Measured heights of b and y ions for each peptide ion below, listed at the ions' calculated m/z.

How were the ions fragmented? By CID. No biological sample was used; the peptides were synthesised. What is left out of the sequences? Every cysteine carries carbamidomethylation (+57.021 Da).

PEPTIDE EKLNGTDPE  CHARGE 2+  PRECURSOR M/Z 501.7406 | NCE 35
m/z=245.113, I=100 = y2
m/z=758.368, I=64 = b7
m/z=360.140, I=33 = y3
m/z=485.272, I=26 = b4
m/z=428.214, I=14 = b8++
m/z=518.209, I=14 = y5
m/z=632.252, I=14 = y6
m/z=745.336, I=14 = y7
m/z=461.188, I=10 = y4
m/z=371.229, I=6 = b3
m/z=437.219, I=6 = y8++
m/z=258.145, I=4 = b2
m/z=542.293, I=1 = b5
m/z=855.421, I=1 = b8

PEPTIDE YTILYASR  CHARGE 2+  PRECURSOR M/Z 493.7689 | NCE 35
m/z=722.420, I=100 = y6
m/z=609.336, I=61 = y5
m/z=265.118, I=35 = b2
m/z=333.188, I=25 = y3
m/z=378.202, I=17 = b3
m/z=361.713, I=11 = y6++
m/z=654.350, I=10 = b5
m/z=262.151, I=9 = y2
m/z=725.387, I=5 = b6
m/z=823.467, I=5 = y7
m/z=175.119, I=4 = y1
m/z=812.419, I=1 = b7

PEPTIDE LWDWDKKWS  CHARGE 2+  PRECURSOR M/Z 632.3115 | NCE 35
m/z=579.790, I=100 = b8++
m/z=964.452, I=35 = y7
m/z=575.769, I=29 = y8++
m/z=548.319, I=24 = y4
m/z=972.494, I=24 = b7
m/z=300.171, I=18 = b2
m/z=415.198, I=18 = b3
m/z=849.425, I=18 = y6
m/z=482.730, I=12 = y7++
m/z=601.277, I=12 = b4
m/z=716.304, I=12 = b5
m/z=292.129, I=6 = y2
m/z=420.224, I=6 = y3
m/z=663.346, I=6 = y5

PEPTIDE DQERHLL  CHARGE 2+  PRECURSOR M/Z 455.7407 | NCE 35
m/z=390.193, I=100 = b6++
m/z=666.295, I=45 = b5
m/z=398.227, I=37 = y6++
m/z=334.198, I=28 = y5++
m/z=667.389, I=26 = y5
m/z=245.186, I=12 = y2
m/z=538.346, I=11 = y4
m/z=244.093, I=6 = b2
m/z=373.135, I=6 = b3
m/z=382.245, I=6 = y3
m/z=529.237, I=4 = b4
m/z=779.379, I=4 = b6

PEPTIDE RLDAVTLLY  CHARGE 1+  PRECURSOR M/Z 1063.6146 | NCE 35
m/z=882.541, I=100 = b8
m/z=385.219, I=35 = b3
m/z=769.457, I=19 = b7
m/z=456.257, I=5 = b4
m/z=656.373, I=5 = b6
m/z=555.325, I=3 = b5
m/z=794.429, I=1 = y7

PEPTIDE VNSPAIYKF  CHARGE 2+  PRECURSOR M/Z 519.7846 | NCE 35
m/z=825.451, I=100 = y7
m/z=738.419, I=69 = y6
m/z=214.119, I=49 = b2
m/z=457.245, I=47 = y3
m/z=294.181, I=41 = y2
m/z=745.388, I=31 = b7
m/z=301.151, I=27 = b3
m/z=873.483, I=22 = b8
m/z=437.245, I=20 = b8++
m/z=582.325, I=20 = b6
m/z=166.086, I=16 = y1
m/z=413.229, I=12 = y7++
m/z=570.329, I=12 = y4
m/z=939.493, I=10 = y8
m/z=369.713, I=6 = y6++
m/z=469.241, I=6 = b5
m/z=470.250, I=6 = y8++
m/z=641.366, I=6 = y5

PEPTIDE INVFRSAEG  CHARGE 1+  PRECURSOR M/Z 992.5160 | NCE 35
m/z=917.484, I=100 = b8
m/z=630.372, I=26 = b5
m/z=788.441, I=13 = b7
m/z=717.404, I=7 = b6
m/z=765.389, I=5 = y7
m/z=327.203, I=4 = b3
m/z=666.321, I=4 = y6
m/z=519.252, I=3 = y5
m/z=879.432, I=3 = y8
m/z=474.271, I=2 = b4

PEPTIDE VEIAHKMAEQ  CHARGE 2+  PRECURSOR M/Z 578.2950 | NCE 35
m/z=464.239, I=100 = y8++
m/z=743.350, I=52 = y6
m/z=1009.514, I=52 = b9
m/z=814.388, I=48 = y7
m/z=229.118, I=31 = b2
m/z=606.292, I=29 = y5
m/z=505.260, I=23 = b9++
m/z=927.472, I=21 = y8
m/z=550.298, I=19 = b5
m/z=880.471, I=19 = b8
m/z=342.202, I=17 = b3
m/z=372.179, I=13 = y6++
m/z=528.761, I=13 = y9++
m/z=407.697, I=10 = y7++
m/z=478.197, I=9 = y4
m/z=809.434, I=9 = b7
m/z=678.393, I=8 = b6
m/z=413.239, I=7 = b4
m/z=276.119, I=3 = y2
m/z=347.156, I=3 = y3
m/z=440.739, I=3 = b8++